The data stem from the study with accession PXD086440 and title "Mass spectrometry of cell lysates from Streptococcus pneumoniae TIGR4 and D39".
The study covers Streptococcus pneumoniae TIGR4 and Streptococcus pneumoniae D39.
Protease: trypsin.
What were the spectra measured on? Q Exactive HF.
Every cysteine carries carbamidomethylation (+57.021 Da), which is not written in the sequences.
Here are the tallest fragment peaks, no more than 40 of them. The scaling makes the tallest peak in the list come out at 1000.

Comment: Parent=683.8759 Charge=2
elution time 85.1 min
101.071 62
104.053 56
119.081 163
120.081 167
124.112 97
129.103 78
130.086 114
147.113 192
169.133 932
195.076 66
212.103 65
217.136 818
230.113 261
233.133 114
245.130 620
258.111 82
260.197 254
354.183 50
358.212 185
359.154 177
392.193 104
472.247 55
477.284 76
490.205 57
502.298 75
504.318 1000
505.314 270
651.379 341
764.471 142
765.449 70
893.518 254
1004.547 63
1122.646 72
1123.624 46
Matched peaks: y1 147.11 | y2 260.20 | y4 504.32 | y5 651.38 | y6 764.47 | y7 893.52 | b2 245.13 | y1-H2O 129.10 | y1-NH3 130.09 | y8-NH3 1004.55 | a2 217.14 | internal TQ-H2O 212.10 | internal TQ 230.11 | internal QE 258.11 | internal IFP 358.21 | internal TQE 359.15 | internal FPF 392.19 | imm. Q 101.07 | imm. M 104.05 | imm. F 120.08
Plausible peptides: {"LMTQEIFPFIK": "99%"}
Bond coverage: 7 of 10 | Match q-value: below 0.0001 | Precursor neutral mass: 1365.737 Da | Residues whose order the peaks leave open: L1-M2, T3-Q4, P8-F9